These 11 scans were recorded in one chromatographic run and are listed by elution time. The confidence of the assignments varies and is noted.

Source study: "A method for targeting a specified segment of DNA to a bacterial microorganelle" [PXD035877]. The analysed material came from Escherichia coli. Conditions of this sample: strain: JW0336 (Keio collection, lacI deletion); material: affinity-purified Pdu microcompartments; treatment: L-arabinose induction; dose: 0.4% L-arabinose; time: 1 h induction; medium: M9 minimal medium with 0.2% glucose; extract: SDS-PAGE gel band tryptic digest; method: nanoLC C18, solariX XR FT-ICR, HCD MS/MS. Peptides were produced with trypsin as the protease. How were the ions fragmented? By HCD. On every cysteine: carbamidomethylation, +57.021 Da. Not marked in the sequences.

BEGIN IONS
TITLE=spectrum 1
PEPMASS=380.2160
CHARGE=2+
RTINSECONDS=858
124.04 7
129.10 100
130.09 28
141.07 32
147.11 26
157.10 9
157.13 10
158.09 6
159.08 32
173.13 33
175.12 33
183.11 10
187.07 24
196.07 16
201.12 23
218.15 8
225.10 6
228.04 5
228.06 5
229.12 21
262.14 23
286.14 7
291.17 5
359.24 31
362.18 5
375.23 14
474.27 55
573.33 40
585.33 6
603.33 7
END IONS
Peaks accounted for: 147.11 = y1, 262.14 = y2, 375.23 = y3, 603.33 = y5, 157.10 = b2, 286.14 = b3, 130.09 = y1-NH3, 585.33 = y5-H2O, 129.10 = a2
Leading candidate: GVEVIDK - good

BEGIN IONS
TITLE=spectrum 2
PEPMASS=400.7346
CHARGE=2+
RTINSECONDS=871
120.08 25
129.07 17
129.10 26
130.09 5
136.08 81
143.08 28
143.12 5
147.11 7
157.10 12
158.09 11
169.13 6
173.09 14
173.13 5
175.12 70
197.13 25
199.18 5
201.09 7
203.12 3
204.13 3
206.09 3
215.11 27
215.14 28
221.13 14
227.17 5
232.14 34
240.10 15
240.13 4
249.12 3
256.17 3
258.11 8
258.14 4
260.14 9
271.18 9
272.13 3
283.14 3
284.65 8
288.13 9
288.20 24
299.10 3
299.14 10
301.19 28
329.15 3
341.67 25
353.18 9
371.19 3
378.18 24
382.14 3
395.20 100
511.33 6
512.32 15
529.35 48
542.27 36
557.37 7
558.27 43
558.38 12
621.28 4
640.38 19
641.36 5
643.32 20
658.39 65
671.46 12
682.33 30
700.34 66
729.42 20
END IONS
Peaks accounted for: 175.12 = y1, 288.20 = y2, 529.35 = y4, 658.39 = y5, 729.42 = y6, 143.08 = b2, 272.13 = b3, 158.09 = y1-NH3, 271.18 = y2-NH3, 511.33 = y4-H2O, 512.32 = y4-NH3, 640.38 = y5-H2O, 641.36 = y5-NH3, 329.15 = internal AEQ, 353.18 = internal EQL-H2O, 371.19 = internal EQL
Leading candidate: AAEQLIR - firm

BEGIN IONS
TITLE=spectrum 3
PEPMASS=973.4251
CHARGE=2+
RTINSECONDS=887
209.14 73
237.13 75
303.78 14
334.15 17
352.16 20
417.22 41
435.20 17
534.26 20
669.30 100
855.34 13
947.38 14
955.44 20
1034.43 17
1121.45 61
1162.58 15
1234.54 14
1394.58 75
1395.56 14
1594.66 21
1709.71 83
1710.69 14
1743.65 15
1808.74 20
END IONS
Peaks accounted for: 417.22 = y3, 669.30 = y5, 947.38 = y7, 1034.43 = y8, 1121.45 = y9, 1234.54 = y10, 1394.58 = y11, 1594.66 = y13, 1709.71 = y14, 237.13 = b2, 352.16 = b3, 334.15 = b3-H2O, 435.20 = b4-H2O, 534.26 = b5-H2O, 209.14 = a2
Leading candidate: HVDTVCISSYDHDNQR - firm

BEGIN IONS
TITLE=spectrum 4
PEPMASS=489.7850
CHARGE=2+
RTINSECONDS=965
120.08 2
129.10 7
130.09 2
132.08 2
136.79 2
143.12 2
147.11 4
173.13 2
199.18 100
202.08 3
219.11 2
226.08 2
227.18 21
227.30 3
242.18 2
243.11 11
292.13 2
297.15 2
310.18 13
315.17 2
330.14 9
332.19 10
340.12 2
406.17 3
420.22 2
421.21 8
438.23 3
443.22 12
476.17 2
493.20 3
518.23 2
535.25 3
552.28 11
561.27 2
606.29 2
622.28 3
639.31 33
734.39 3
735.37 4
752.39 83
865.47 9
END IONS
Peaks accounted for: 147.11 = y1, 310.18 = y2, 438.23 = y3, 552.28 = y4, 639.31 = y5, 752.39 = y6, 227.18 = b2, 129.10 = y1-H2O, 130.09 = y1-NH3, 420.22 = y3-H2O, 421.21 = y3-NH3, 535.25 = y4-NH3, 622.28 = y5-NH3, 734.39 = y6-H2O, 735.37 = y6-NH3, 199.18 = a2, 202.08 = internal SN, 243.11 = internal NQ, 292.13 = internal QY, 297.15 = internal LSN-H2O, 315.17 = internal LSN, 330.14 = internal SNQ, 443.22 = internal LSNQ, 493.20 = internal SNQY
Leading candidate: LILSNQYK - firm

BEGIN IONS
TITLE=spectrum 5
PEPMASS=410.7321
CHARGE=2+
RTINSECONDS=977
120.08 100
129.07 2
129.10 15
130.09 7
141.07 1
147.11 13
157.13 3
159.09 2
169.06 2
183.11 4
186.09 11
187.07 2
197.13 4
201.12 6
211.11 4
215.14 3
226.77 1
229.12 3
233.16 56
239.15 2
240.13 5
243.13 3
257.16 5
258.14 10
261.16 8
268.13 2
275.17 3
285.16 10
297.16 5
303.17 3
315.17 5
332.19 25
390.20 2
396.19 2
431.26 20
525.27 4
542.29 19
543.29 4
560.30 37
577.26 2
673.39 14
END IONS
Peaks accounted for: 147.11 = y1, 390.20 = y3, 673.39 = y6, 261.16 = b2, 431.26 = b4, 560.30 = b5, 129.10 = y1-H2O, 130.09 = y1-NH3, 542.29 = b5-H2O, 233.16 = a2, 215.14 = internal LE-CO, 243.13 = internal LE, 120.08 = immonium F
Leading candidate: FLGLENK - good

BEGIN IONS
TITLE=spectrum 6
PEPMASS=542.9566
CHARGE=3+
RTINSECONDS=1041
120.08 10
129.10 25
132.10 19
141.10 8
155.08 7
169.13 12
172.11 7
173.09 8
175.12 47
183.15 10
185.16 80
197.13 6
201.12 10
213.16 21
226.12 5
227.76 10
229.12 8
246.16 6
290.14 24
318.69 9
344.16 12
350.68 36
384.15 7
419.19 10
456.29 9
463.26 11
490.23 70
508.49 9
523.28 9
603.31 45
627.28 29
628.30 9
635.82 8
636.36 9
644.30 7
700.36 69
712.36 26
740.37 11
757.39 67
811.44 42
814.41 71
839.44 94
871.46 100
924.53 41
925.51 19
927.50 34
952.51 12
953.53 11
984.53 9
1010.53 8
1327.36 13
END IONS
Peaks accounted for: 175.12 = y1, 290.14 = y2, 419.19 = y3, 490.23 = y4, 603.31 = y5, 757.39 = y7, 814.41 = y8, 635.82 = y12^2+, 229.12 = b2, 700.36 = b6, 350.68 = b6^2+, 927.50 = b9, 740.37 = y7-NH3, 1010.53 = y10-CH4SO, 201.12 = a2, 155.08 = internal GP, 169.13 = internal PV-CO, 197.13 = internal PV, 344.16 = internal PVM(+15.99)
Leading candidate: LDKPVM(+15.99)LGGPLAEDR - firm

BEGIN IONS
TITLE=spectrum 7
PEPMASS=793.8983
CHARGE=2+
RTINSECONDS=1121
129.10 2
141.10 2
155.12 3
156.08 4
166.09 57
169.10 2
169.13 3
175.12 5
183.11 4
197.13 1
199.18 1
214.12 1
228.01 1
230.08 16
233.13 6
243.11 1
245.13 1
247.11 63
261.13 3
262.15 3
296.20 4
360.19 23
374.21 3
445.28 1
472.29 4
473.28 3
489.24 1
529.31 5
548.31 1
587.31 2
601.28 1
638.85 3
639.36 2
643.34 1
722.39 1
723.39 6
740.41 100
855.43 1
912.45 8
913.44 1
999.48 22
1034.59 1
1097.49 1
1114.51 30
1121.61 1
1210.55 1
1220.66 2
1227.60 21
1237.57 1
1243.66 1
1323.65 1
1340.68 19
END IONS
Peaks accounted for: 175.12 = y1, 262.15 = y2, 472.29 = y4, 529.31 = y5, 740.41 = y7, 855.43 = y8, 912.45 = y9, 999.48 = y10, 1114.51 = y11, 1227.60 = y12, 1340.68 = y13, 247.11 = b2, 360.19 = b3, 473.28 = b4, 245.13 = y2-NH3, 722.39 = y7-H2O, 1323.65 = y13-NH3, 183.11 = b2-CH4SO, 296.20 = b3-CH4SO, 1097.49 = b11-H2O, 445.28 = a4, 233.13 = internal M(+15.99)I-CO, 261.13 = internal M(+15.99)I, 374.21 = internal M(+15.99)IL, 489.24 = internal M(+15.99)ILD
Leading candidate: VM(+15.99)ILDSGDPNGPLSR - firm

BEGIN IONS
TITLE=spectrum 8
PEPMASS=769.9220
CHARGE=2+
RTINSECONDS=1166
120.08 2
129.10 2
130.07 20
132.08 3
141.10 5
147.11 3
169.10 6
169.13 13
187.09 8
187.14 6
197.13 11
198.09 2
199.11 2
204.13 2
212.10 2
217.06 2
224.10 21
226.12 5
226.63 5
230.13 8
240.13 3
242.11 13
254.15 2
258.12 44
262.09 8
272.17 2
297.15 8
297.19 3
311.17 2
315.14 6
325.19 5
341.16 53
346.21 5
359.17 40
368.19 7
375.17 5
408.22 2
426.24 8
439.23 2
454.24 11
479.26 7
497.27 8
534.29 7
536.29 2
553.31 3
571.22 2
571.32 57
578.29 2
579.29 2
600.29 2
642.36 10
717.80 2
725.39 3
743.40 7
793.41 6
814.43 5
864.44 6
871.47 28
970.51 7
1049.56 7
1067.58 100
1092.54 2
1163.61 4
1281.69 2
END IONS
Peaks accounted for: 147.11 = y1, 204.13 = y2, 346.21 = y4, 571.32 = y6, 642.36 = y7, 743.40 = y8, 814.43 = y9, 871.47 = y10, 1067.58 = y12, 534.29 = y12^2+, 258.12 = b2, 359.17 = b3, 725.39 = b7, 129.10 = y1-H2O, 1049.56 = y12-H2O, 341.16 = b3-H2O, 454.24 = b4-H2O, 230.13 = a2, 141.10 = internal AP-CO, 169.10 = internal AP, 169.13 = internal PV-CO, 197.13 = internal PV, 226.12 = internal PQ, 254.15 = internal PVG, 297.15 = internal APQ, 325.19 = internal PVGA, 368.19 = internal APQA, 497.27 = internal PVGATA
Leading candidate: AWTIPVGATAPQAAGK - firm

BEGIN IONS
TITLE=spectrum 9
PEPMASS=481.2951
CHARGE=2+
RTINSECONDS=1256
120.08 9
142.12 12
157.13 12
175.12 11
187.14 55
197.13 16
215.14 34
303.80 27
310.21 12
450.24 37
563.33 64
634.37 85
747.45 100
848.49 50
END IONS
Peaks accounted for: 175.12 = y1, 450.24 = y4, 563.33 = y5, 634.37 = y6, 747.45 = y7, 848.49 = y8, 215.14 = b2, 197.13 = b2-H2O, 310.21 = b3-H2O, 187.14 = a2, 120.08 = immonium F
Leading candidate: ITLALAGFR - firm

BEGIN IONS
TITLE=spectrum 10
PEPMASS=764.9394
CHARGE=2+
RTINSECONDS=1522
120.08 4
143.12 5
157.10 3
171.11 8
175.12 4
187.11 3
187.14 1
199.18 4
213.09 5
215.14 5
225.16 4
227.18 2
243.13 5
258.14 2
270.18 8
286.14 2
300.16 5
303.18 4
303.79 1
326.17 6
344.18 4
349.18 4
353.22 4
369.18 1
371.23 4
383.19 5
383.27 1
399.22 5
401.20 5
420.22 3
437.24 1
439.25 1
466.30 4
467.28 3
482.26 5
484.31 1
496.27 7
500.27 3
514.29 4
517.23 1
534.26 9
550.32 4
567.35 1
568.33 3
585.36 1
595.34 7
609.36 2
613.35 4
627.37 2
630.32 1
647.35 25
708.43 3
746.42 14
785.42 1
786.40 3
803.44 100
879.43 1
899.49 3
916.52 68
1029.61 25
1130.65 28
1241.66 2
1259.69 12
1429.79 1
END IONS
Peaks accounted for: 175.12 = y1, 349.18 = y3, 420.22 = y4, 534.26 = y5, 647.35 = y6, 746.42 = y7, 803.44 = y8, 916.52 = y9, 1029.61 = y10, 1130.65 = y11, 1259.69 = y12, 1429.79 = y14, 157.10 = b2, 270.18 = b3, 399.22 = b4, 500.27 = b5, 613.35 = b6, 517.23 = y5-NH3, 630.32 = y6-NH3, 786.40 = y8-NH3, 899.49 = y9-NH3, 482.26 = b5-H2O, 595.34 = b6-H2O, 708.43 = b7-H2O, 371.23 = a4, 585.36 = a6, 143.12 = internal GL-CO, 171.11 = internal GL, 187.14 = internal TL-CO, 199.18 = internal LL-CO, 215.14 = internal TL, 227.18 = internal LL, 243.13 = internal LE, 300.16 = internal GLE, 326.17 = internal LET-H2O, 344.18 = internal LET, 383.27 = internal LLGV, 401.20 = internal GLET
Leading candidate: VGLETLLGVLNASSR - firm

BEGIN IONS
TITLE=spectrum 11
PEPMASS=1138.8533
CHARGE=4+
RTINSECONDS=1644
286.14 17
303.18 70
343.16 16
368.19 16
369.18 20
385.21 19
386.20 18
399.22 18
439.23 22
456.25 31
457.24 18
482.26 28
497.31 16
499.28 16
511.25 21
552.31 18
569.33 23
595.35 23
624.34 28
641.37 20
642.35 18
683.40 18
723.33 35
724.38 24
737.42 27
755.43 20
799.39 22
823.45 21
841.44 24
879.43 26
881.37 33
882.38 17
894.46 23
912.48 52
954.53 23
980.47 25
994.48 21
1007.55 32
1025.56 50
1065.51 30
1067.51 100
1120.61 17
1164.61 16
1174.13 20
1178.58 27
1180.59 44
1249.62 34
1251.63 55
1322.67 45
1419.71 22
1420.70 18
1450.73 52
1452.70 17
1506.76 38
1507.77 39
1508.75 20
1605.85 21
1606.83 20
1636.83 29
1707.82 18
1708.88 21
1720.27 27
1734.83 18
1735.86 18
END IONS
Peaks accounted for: nothing assigned
Leading candidate: none found